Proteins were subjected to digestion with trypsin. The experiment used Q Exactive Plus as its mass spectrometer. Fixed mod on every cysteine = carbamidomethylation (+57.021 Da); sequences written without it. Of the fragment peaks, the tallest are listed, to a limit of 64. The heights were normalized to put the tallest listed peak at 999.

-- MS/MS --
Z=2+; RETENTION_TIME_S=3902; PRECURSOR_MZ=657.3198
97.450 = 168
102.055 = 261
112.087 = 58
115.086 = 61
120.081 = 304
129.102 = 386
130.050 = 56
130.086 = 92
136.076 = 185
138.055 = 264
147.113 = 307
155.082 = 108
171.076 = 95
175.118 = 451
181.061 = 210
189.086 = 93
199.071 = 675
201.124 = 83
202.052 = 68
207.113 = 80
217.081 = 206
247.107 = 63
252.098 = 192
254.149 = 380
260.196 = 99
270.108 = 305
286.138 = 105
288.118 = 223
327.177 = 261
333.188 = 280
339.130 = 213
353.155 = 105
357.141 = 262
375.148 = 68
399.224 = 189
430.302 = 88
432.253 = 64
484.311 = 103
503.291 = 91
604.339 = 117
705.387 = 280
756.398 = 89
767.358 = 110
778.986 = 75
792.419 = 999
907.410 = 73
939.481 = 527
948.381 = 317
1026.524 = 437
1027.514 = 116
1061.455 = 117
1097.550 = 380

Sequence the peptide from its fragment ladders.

A neutral mass of 1312.625 Da follows from the precursor at m/z 657.3198 with charge 2+.

In the y series, reading runs from the C-terminus and begins at water plus a proton (19.018):
y1 175.118: +156.100 = R
y3 333.188: +158.070 = maybe A + S, or G + T; order not shown
y4 432.253: +99.065 = V
y5 503.291: +71.038 = A
y6 604.339: +101.048 = T
y7 705.387: +101.048 = T
y8 792.419: +87.032 = S
y9 939.481: +147.062 = F
y10 1026.524: +87.043 = S
y11 1097.550: +71.026 = A
Remaining mass between the last y ion and MH+: 216.08 = maybe D + T, or E + S; order not shown

The b series goes from the N-terminus, and its starting value is a proton (1.007):
b1 130.050: +129.043 = perhaps E
b2 217.081: +87.031 = S
b3 288.118: +71.037 = A
b4 375.148: +87.030 = S

Sequence with mass gaps: <gap 129.043>SASFSTTAV<gap 158.070>R.

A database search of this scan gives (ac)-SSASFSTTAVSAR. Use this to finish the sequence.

(ac)-S weighs 129.043, for the gap of 129.043.
SA weighs 158.069, for the gap of 158.070.
The whole peptide comes to 1312.626 Da, against 1312.625 measured.

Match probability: 85%
Annotation: 102.055 = a1 | 112.087 = imm R-17 | 120.081 = imm F | 130.050 = b1 | 175.118 = y1 | 189.086 = a2 | 199.071 = b2-18 | 217.081 = b2 | 270.108 = b3-18 | 288.118 = b3 | 333.188 = y3 | 357.141 = b4-18 | 375.148 = b4 | 432.253 = y4 | 503.291 = y5 | 604.339 = y6 | 705.387 = y7 | 792.419 = y8 | 939.481 = y9 | 1026.524 = y10 | 1097.550 = y11